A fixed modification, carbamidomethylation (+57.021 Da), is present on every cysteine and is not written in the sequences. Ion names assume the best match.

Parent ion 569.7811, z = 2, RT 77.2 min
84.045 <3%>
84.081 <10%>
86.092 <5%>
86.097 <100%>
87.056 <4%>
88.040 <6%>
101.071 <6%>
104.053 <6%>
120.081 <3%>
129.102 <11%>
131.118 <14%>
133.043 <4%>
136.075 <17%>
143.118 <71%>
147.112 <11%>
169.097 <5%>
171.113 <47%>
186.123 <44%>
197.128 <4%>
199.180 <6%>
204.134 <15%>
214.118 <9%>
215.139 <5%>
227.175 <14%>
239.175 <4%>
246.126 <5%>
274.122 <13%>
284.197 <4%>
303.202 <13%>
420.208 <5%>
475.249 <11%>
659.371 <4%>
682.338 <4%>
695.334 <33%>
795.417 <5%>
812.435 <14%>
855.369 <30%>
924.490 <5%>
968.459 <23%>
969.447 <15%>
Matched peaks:
| m/z | ion |
|---|---|
| 147.112 | y1 +K |
| 204.134 | y2 +G |
| 303.202 | y3 +V |
| 475.249 | y5 +GD |
| 695.334 | y7 +GY |
| 855.369 | y8 +C |
| 171.113 | b2 +AV |
| 284.197 | b3 +I |
| 129.102 | y1-H2O |
| 186.123 | y2-H2O |
| 143.118 | a2 |
| 246.126 | int IC-CO |
| 274.122 | int IC |
| 84.081 | imm. K-NH3 |
| 86.097 | imm. L/I |
| 88.040 | imm. D |
| 133.043 | imm. C(cam) |
| 136.075 | imm. Y |
Rank 1: AVICGYGDVGK, secure
PTMs: only the fixed ones
Chemical formula: C49H79N13O16S
Intensity explained: 73%
Bond coverage: 7 of 10
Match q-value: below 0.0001
Precursor neutral mass: 1137.548 Da

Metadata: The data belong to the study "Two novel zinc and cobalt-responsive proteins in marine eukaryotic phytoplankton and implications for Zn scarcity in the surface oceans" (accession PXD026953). Experimental condition: organism: Thalassiosira pseudonana; strain: CCMP1335; material: whole cells; treatment: zinc added (no cobalt); time: log phase; medium: EDTA-buffered trace metal seawater medium. Digested with trypsin. Acquisition was done on Q Exactive.